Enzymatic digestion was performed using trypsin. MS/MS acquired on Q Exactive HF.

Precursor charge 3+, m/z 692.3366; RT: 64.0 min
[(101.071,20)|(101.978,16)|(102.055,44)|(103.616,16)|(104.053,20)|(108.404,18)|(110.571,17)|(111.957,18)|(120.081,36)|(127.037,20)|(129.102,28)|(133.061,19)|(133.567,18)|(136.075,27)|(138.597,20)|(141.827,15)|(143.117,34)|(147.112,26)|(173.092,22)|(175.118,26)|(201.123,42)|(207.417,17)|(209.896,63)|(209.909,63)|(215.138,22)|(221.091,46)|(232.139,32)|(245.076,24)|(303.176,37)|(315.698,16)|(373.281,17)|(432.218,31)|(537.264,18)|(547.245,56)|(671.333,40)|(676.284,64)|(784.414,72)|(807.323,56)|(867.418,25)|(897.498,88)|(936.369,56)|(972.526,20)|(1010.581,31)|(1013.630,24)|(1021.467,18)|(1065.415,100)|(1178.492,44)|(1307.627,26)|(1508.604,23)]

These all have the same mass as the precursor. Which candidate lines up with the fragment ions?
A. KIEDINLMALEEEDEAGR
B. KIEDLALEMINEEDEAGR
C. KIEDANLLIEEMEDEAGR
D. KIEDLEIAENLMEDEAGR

C
Matched b and y ions: 6 for A, 6 for B, 14 for C and 7 for D.

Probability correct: 0.99
Assigned peaks: 175.118 (y1) | 232.139 (y2) | 303.176 (y3) | 432.218 (y4) | 547.245 (y5) | 676.284 (y6) | 807.323 (y7) | 936.369 (y8) | 1065.415 (y9) | 1178.492 (y10) | 671.333 (b6) | 784.414 (b7) | 897.498 (b8) | 1010.581 (b9) | 245.076 (int. ED) | 102.055 (E immonium) | 104.053 (M immonium)